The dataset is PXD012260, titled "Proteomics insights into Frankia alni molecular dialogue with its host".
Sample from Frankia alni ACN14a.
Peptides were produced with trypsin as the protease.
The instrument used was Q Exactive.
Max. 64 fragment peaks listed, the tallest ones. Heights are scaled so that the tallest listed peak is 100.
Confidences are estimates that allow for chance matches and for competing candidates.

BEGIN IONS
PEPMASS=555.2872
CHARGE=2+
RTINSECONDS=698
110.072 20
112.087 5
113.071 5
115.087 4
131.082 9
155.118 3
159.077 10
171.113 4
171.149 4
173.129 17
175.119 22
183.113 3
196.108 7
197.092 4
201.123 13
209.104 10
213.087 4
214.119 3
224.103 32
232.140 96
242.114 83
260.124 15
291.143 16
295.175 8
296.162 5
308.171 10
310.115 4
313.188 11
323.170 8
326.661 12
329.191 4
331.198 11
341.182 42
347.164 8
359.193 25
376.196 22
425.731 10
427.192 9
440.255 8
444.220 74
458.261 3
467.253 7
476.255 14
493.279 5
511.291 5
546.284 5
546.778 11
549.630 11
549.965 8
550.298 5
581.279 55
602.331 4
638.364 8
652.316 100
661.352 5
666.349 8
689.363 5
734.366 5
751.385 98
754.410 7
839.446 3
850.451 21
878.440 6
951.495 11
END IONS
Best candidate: GTTVVAHPDGR
Estimated confidence: high, 99%
Mods: none
Chemical formula: C46H76N16O16
Calculated monoisotopic mass: 1108.5625 Da
Precursor mass error: -2.4 ppm
From protein: Hydrolase (FRAAL6554, Q0RBK7)
Location: 169-179
Neutral mass: 1108.560 Da
Residues the ladder does not order: G1-T2
Fragment assignments: 652.316 [y6], 751.385 [y7], 232.140 [y2], 242.114 [b3-18], 444.220 [y4], 581.279 [y5], 341.182 [b4-18], 359.193 [b4], 175.119 [y1], 376.196 [y7(2+)], 850.451 [y8], 110.072 [imm(H)], 173.129 [TV-28 internal], 291.143 [y5(2+)], 260.124 [b3], 476.255 [y9(2+)], 201.123 [TV internal], 326.661 [y6(2+)], 331.198 [a4], 951.495 [y9], 546.778 [precursor-17(2+)], 159.077 [b2], 425.731 [y8(2+)], 209.104 [AH internal], 308.171 [VAH internal], 131.082 [a2], 427.192 [y4-17], 666.349 [b7], 440.255 [b5-18], 347.164 [y3], 638.364 [a7], 467.253 [y9-18(2+)], 878.440 [b9], 546.284 [precursor-18(2+)], 511.291 [b6-18], 734.366 [y7-17], 112.087 [imm(R-17)], 213.087 [PD internal], 171.113 [VA internal], 183.113 [TV-18 internal], 458.261 [b5]